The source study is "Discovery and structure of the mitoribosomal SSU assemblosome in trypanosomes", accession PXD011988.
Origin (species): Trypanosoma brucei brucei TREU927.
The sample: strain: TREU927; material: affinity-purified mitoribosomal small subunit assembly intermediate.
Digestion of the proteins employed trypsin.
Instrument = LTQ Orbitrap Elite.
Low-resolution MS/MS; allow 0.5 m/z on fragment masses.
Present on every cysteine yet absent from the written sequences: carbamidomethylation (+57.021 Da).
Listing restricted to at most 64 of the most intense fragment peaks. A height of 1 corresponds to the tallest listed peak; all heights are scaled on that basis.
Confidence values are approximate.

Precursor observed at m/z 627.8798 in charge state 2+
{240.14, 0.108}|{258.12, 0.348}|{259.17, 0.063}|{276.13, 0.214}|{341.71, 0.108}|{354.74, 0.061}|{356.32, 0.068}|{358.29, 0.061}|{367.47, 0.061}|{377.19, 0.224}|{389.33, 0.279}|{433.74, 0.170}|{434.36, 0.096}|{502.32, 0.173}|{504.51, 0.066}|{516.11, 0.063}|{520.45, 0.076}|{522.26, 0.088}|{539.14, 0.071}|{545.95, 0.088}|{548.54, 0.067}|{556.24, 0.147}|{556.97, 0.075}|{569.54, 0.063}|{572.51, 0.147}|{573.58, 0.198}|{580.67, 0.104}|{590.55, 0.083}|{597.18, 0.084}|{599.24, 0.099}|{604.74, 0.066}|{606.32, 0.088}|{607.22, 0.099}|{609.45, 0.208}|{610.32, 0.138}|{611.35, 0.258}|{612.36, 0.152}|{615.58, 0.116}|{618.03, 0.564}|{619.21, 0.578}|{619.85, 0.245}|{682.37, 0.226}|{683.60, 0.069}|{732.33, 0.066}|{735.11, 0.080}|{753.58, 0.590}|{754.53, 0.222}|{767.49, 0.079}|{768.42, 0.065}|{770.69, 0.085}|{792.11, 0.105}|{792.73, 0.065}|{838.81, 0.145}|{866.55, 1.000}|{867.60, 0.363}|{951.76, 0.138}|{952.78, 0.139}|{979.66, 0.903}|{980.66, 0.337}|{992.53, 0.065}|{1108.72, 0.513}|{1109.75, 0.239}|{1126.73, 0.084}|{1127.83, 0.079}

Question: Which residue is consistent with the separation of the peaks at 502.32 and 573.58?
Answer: The interval measures 71.26 and matches alanine (A), residue mass 71.04.

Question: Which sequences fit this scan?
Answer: RVQQVAALIEK
Chance of being right: 0.99

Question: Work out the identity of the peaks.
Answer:
866.55 b8
979.66 b9
753.58 b7
619.21 parent-H2O^2
1108.72 b10
867.60 b8 M+1
980.66 b9 M+1
389.33 y3
611.35 b5
1109.75 b10 M+1
682.37 b6
754.53 b7 M+1
276.13 y2
573.58 y5
502.32 y4
356.32 a3

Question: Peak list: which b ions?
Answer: b5, b6, b7, b8, b9 and b10.

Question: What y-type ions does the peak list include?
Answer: y2, y3, y4 and y5.